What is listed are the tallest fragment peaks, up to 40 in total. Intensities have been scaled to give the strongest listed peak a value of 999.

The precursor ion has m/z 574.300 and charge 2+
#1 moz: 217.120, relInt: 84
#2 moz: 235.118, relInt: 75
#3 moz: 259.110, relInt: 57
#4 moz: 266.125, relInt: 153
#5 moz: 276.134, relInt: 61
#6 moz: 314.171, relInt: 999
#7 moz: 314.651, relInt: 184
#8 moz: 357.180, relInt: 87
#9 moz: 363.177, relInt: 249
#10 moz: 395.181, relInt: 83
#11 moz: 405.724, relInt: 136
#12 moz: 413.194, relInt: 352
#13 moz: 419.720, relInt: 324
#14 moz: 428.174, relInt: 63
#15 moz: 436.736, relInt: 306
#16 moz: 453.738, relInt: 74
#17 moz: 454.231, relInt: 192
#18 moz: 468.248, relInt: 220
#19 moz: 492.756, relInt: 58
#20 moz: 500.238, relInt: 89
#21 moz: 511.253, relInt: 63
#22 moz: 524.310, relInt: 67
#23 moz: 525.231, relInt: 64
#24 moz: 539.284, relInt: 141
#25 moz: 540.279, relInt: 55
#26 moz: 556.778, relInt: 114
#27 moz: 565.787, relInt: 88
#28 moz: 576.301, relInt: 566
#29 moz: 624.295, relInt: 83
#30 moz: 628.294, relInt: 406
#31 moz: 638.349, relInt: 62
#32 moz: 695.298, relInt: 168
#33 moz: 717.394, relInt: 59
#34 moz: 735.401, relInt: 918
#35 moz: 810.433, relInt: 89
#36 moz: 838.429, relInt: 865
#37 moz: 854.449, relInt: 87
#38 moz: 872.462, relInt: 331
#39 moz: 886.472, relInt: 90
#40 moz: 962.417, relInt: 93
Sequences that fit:
#1 FQHPVAGTYK (secure)
Mods: none; Monoisotopic mass: 1146.5822 Da; Share of listed intensity explained: 55%; Backbone bonds with an ion: 6 of 9; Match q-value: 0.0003; Neutral mass: 1146.585 Da
Annotation: 235.118 = int HP, 259.110 = b2-NH3, 266.125 = int QH, 276.134 = b2, 363.177 = int QHP, 395.181 = b3-H2O, 413.194 = b3, 419.720 = b8++, 436.736 = y8++, 468.248 = y4, 539.284 = y5, 565.787 = parent-NH3++, 638.349 = y6, 717.394 = y7-H2O, 735.401 = y7, 810.433 = a8, 838.429 = b8, 854.449 = y8-H2O, 872.462 = y8

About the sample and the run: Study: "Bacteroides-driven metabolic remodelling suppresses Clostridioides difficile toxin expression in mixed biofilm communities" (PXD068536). Sample origin: Phocaeicola dorei CL02T00C15. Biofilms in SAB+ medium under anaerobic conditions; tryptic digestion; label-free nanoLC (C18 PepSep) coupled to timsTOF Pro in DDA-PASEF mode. Sample details: strain: CL02T00C15; medium: SAB+ broth. Enzymatic digestion was performed using trypsin. For these measurements the instrument was timsTOF Pro.